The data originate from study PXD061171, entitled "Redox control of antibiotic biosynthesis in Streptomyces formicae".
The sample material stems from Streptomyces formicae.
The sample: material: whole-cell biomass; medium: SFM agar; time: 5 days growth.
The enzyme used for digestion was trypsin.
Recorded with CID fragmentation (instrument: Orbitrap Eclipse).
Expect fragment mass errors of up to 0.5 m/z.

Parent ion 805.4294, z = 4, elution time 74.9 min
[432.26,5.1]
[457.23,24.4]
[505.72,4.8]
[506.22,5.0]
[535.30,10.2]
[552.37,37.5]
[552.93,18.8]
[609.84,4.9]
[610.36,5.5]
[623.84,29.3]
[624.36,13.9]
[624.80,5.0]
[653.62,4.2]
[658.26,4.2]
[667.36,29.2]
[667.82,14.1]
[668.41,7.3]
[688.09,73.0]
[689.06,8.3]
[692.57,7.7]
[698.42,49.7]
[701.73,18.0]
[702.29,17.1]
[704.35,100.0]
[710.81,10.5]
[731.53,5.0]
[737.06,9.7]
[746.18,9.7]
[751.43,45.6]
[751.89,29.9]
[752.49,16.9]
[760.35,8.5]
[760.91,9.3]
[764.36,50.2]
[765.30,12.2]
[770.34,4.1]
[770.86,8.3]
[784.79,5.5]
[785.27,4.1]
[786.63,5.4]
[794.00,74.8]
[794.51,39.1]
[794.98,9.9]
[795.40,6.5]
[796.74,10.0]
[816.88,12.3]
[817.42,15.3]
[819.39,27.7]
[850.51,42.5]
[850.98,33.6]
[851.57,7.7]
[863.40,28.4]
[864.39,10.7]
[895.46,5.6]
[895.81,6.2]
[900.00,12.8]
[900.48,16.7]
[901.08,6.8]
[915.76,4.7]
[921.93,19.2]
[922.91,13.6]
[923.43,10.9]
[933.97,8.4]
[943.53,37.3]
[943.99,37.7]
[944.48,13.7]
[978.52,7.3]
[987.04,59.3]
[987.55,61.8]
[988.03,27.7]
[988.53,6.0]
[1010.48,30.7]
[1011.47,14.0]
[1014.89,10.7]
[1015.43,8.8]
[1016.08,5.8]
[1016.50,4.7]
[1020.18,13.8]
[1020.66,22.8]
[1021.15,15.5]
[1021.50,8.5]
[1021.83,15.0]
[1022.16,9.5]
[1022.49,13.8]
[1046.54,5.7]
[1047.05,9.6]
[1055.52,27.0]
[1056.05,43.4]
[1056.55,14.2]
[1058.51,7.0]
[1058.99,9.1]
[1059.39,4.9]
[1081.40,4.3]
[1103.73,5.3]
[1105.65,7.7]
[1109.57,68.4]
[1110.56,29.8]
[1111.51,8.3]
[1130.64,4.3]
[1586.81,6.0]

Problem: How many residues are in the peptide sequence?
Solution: It has 25 residues.

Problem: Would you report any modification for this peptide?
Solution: Yes, the peptide bears a TMTpro tag on the N-terminus and a TMTpro tag on K21.

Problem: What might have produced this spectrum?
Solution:
1) [TMTpro]-DDGGDVFVHSSVLPDGVDTLK[TMTpro]PGQR (confidence 99%)

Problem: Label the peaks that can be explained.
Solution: 457.23 y4+ | 1103.73 y7+ | 552.37 y7++ | 609.84 y8++ | 688.09 y10++ | 1586.81 y12+ | 794.00 y12++ | 850.51 y13++ | 900.48 y14++ | 943.99 y15++ | 987.55 y16++ | 1056.05 y17++ | 704.35 y17+++ | 819.39 y20+++ | 933.97 y24+++ | 535.30 b2+ | 764.36 b5+ | 863.40 b6+ | 1010.48 b7+ | 1109.57 b8+ | 667.36 b10++ | 710.81 b11++ | 760.35 b12++ | 816.88 b13++ | 923.43 b15++ | 1058.99 b18++ | 1046.54 y17-H2O++ | 751.43 b12-H2O++ | 765.30 b5+ M+1 | 864.39 b6+ M+1 | 1011.47 b7+ M+1 | 1110.56 b8+ M+1

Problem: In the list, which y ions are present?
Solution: y4, y7, y8, y10, y12, y13, y14, y15, y16, y17, y20 and y24.

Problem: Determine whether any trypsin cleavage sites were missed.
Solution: Zero missed sites.